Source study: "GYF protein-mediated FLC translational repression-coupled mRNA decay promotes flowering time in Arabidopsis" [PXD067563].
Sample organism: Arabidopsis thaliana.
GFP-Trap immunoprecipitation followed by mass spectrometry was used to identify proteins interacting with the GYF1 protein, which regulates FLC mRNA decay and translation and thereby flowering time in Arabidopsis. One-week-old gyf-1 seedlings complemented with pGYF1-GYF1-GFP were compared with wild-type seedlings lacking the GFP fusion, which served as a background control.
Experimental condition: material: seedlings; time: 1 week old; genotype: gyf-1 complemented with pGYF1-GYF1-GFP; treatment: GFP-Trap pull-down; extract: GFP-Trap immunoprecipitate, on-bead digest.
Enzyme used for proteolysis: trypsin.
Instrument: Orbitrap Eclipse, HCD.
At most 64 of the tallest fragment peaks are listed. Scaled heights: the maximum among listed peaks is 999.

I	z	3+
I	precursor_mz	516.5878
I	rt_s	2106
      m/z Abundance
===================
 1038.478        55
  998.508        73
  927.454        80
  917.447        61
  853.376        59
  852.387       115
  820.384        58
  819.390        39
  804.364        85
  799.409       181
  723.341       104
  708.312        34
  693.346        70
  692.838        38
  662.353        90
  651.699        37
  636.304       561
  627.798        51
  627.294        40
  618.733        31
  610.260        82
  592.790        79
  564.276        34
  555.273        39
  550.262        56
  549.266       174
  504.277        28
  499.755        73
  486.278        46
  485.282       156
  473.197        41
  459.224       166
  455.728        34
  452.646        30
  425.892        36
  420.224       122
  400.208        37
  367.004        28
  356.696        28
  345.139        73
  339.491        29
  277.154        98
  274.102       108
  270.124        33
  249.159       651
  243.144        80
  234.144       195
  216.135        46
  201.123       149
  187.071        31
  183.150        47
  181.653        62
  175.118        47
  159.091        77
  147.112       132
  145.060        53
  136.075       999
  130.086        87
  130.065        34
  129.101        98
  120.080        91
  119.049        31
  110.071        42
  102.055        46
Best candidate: YLSGEAQHIEWSK - 0.99
PTMs: none | Precursor error: -0.0 ppm | Matched intensity: 69% | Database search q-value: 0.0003 | Neutral mass: 1546.742 Da
Explained peaks: 102.06: immonium E; 110.07: immonium H; 129.10: y1-H2O; 130.09: y1-NH3; 136.08: immonium Y; 145.06: internal-SG; 147.11: y1; 159.09: immonium W; 187.07: internal-GE; 201.12: internal-LS; 216.14: y2-H2O; 234.14: y2; 249.16: a2; 274.10: internal-SGE; 277.15: b2; 345.14: internal-SGEA; 400.21: y6²⁺; 420.22: y3; 455.73: y7-NH3²⁺; 499.76: y8²⁺; 549.27: y4; 555.27: y9-H2O²⁺; 564.28: y9²⁺; 592.79: y10²⁺; 627.29: y11-H2O²⁺; 627.80: y11-NH3²⁺; 636.30: y11²⁺; 662.35: y5; 692.84: y12²⁺; 799.41: y6; 998.51: y8